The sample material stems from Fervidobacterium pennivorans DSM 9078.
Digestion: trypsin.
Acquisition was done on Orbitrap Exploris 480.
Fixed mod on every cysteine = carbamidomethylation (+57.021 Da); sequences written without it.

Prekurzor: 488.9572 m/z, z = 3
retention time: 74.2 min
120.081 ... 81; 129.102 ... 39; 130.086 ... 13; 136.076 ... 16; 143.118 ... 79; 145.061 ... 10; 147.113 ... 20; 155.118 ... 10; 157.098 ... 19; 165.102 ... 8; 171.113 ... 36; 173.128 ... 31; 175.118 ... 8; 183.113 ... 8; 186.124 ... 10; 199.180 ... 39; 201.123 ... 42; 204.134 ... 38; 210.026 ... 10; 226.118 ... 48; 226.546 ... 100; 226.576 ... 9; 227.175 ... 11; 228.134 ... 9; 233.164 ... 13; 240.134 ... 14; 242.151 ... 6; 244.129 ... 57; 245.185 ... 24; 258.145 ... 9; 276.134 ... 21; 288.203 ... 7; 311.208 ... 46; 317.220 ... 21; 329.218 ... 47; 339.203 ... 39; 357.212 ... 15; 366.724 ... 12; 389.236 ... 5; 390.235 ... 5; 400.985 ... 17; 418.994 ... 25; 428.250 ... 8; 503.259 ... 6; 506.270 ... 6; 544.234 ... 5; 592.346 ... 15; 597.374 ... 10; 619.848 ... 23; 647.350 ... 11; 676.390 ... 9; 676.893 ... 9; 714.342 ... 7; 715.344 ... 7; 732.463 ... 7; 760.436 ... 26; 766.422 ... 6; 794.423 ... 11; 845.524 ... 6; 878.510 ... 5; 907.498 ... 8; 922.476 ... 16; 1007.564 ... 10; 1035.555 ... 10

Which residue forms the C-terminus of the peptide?
The residue is lysine (K).

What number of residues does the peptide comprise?
12 residues in total.

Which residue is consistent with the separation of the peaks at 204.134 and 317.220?
The spacing of 113.086 matches leucine or isoleucine (L/I), whose residue mass is 113.084.

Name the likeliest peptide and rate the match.
LIVRDYIFQIGK [99%]

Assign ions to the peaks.
imm. F 120.081
y(1)-18 129.102
y(1)-17 130.086
imm. Y 136.076
y(1) 147.113
y(2)-18 186.124
a(2) 199.180
y(2) 204.134
b(2) 227.175
b(4)-17^2+ 233.164
y(3) 317.220
y(4)-17 428.250
y(5) 592.346
b(5) 597.374
y(10)^2+ 619.848
y(11)^2+ 676.390
y(11)^2+ 13C 676.893
b(6) 760.436